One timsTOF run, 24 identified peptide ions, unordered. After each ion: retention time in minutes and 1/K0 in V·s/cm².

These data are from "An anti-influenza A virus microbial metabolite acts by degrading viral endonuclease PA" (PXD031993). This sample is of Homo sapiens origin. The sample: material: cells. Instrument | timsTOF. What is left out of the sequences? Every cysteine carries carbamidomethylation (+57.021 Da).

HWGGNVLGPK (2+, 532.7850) RT 21.5 min; 1/K0 = 0.852
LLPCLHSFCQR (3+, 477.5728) RT 40.8 min; 1/K0 = 0.766
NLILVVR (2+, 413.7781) RT 46.8 min; 1/K0 = 0.792
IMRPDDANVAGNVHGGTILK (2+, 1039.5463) RT 31.6 min; 1/K0 = 1.230
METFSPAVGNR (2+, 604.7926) RT 29.3 min; 1/K0 = 0.900
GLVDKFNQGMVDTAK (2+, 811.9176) RT 38.5 min; 1/K0 = 1.072
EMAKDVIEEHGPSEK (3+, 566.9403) RT 15.6 min; 1/K0 = 0.851
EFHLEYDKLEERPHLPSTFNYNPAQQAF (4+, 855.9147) RT 64.3 min; 1/K0 = 0.981
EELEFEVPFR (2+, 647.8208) RT 66.7 min; 1/K0 = 0.937
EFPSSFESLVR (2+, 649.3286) RT 63.2 min; 1/K0 = 0.947
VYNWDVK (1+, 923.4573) RT 29.6 min; 1/K0 = 1.155
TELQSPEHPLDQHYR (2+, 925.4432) RT 18.7 min; 1/K0 = 1.098
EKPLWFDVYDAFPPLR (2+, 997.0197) RT 83.6 min; 1/K0 = 1.197
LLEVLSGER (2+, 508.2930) RT 41.8 min; 1/K0 = 0.862
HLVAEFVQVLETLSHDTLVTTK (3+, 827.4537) RT 89.8 min; 1/K0 = 1.074
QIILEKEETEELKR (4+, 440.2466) RT 25.1 min; 1/K0 = 0.806
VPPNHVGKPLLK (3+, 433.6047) RT 12.4 min; 1/K0 = 0.807
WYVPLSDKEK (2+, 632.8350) RT 37.0 min; 1/K0 = 0.980
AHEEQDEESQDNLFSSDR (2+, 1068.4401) RT 22.9 min; 1/K0 = 1.175
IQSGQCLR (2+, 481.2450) RT 8.7 min; 1/K0 = 0.834
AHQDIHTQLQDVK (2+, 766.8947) RT 12.6 min; 1/K0 = 1.064
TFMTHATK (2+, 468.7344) RT 8.3 min; 1/K0 = 0.837
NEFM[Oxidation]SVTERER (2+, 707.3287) RT 31.5 min; 1/K0 = 0.989
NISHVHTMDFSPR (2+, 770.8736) RT 21.4 min; 1/K0 = 1.053